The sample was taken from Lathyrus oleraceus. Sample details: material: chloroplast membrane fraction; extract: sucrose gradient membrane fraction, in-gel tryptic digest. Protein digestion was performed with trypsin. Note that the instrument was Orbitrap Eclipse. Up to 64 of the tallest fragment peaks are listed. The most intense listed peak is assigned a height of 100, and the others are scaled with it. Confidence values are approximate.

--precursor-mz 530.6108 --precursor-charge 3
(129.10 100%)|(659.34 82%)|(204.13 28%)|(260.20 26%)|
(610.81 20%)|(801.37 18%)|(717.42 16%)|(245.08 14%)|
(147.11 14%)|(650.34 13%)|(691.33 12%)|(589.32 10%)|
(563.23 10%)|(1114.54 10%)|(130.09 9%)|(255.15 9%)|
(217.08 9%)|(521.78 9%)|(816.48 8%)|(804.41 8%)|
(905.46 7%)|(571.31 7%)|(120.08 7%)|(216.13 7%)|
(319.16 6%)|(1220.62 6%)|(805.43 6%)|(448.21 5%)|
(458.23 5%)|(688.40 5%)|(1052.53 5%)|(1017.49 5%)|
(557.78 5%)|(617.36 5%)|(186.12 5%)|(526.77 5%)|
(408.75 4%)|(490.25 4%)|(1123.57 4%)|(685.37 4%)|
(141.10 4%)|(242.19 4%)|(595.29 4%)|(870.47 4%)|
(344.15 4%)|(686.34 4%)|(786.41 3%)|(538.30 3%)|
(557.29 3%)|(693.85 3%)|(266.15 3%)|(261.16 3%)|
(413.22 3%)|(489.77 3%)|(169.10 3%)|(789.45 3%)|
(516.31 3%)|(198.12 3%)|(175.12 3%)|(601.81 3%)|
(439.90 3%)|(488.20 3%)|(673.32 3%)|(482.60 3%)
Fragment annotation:
ion	m/z
y1	147.11
y2	204.13
y3	319.16
y4	448.21
y5	563.23
y6	691.33
y7	804.41
y8	905.46
y9	1052.53
y9^2+	526.77
y10	1123.57
y11	1220.62
y11^2+	610.81
y12^2+	659.34
y12^3+	439.90
y13^3+	482.60
b6	538.30
b7	685.37
b8	786.41
b13^2+	693.85
y1-H2O	129.10
y1-NH3	130.09
y2-H2O	186.12
y6-H2O	673.32
y11-H2O^2+	601.81
y12-H2O^2+	650.34
b3-H2O	255.15
int PA-CO	141.10
int PA	169.10
int SK-H2O	198.12
int SK	216.13
int DQ[Deamidated]-CO	217.08
int LK	242.19
int DQ[Deamidated]	245.08
int PPA	266.15
int PPAF	413.22
int KDQ[Deamidated]D	488.20
imm F	120.08
Likeliest peptide: GSKPPAFTLKDQ[Deamidated]DGK - 0.99
PTMs: deamidation on Q12 | Share of listed intensity explained: 71% | Backbone bonds with an ion: 13 of 14 | Observed mass: 1588.811 Da | Order not fixed by the main ion series: G1-S2